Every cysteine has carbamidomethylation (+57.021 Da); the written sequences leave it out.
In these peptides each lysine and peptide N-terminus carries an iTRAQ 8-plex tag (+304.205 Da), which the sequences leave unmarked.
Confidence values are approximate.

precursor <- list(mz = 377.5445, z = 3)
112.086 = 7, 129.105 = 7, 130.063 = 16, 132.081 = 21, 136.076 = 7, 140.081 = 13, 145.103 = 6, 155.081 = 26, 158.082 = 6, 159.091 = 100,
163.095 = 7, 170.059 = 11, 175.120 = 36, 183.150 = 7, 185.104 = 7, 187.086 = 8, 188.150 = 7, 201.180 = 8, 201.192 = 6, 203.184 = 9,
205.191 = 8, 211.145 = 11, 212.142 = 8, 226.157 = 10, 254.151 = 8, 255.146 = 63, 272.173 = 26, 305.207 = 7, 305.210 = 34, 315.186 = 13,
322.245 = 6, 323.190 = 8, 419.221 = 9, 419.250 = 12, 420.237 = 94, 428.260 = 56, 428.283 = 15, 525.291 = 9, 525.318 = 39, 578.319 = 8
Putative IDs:
1) DWPGVPR | secure
Chemical formula: C45[13C]7H79N14[15N]O13; Calculated mass: 1129.6187 Da; Share of listed intensity explained: 61%; Bond coverage: 5 of 6; From protein: SMB domain-containing protein (VTN, A0ABI8A335); Protein's organism: Felis catus
Matched peaks:
112.086 = 7 imm(R-NH3), 129.105 = 7 unassigned, 130.063 = 16 unassigned, 132.081 = 21 unassigned, 136.076 = 7 unassigned, 140.081 = 13 unassigned, 145.103 = 6 unassigned, 155.081 = 26 int PG, 158.082 = 6 unassigned, 159.091 = 100 imm(W),
163.095 = 7 unassigned, 170.059 = 11 unassigned, 175.120 = 36 y(1), 183.150 = 7 unassigned, 185.104 = 7 unassigned, 187.086 = 8 unassigned, 188.150 = 7 unassigned, 201.180 = 8 unassigned, 201.192 = 6 unassigned, 203.184 = 9 unassigned,
205.191 = 8 unassigned, 211.145 = 11 unassigned, 212.142 = 8 unassigned, 226.157 = 10 unassigned, 254.151 = 8 int PGV, 255.146 = 63 y(2)-NH3, 272.173 = 26 y(2), 305.207 = 7 unassigned, 305.210 = 34 unassigned, 315.186 = 13 unassigned,
322.245 = 6 unassigned, 323.190 = 8 unassigned, 419.221 = 9 unassigned, 419.250 = 12 unassigned, 420.237 = 94 b(1), 428.260 = 56 y(4), 428.283 = 15 unassigned, 525.291 = 9 unassigned, 525.318 = 39 y(5), 578.319 = 8 a(2)

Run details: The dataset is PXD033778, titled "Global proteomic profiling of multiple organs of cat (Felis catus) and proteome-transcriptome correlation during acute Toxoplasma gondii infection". organism=Felis catus. Sample details: time: 7 days post-infection. Protease used: trypsin. These spectra were measured on TripleTOF 5600.